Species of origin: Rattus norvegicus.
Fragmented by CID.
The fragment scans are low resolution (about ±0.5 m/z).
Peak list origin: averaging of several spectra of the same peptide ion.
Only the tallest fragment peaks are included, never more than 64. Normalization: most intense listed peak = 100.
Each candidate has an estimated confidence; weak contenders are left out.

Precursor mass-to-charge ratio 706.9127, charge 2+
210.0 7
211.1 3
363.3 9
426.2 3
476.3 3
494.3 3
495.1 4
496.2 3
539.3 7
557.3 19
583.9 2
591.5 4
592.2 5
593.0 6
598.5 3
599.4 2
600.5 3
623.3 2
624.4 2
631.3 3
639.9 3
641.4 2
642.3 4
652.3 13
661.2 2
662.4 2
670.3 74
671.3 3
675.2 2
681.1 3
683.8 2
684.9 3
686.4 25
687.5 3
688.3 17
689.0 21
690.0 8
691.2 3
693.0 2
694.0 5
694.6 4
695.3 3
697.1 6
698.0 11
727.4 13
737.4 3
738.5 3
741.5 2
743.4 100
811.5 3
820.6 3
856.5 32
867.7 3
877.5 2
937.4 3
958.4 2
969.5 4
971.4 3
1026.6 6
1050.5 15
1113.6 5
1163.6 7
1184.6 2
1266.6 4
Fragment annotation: 363.3 y3; 476.3 y4; 686.4 y6; 743.4 y7; 856.5 y8; 969.5 y9; 1026.6 y10; 1113.6 y11; 1184.6 y12; 557.3 b6; 670.3 b7; 727.4 b8; 937.4 b10; 1050.5 b11; 1163.6 b12; 1266.6 b13; 426.2 b5-H2O; 539.3 b6-H2O; 652.3 b7-H2O; 642.3 a7; 698.0 precursor-H2O²⁺; 671.3 b7 M+1; 687.5 y6 M+1
Leading candidate: DIASGLIGPLILCK
Est. probability: 99%
PTMs: none | Calculated mass: 1411.8109 Da | Taxon: Rattus norvegicus | Order taken from the database: D1-I2, P9-L10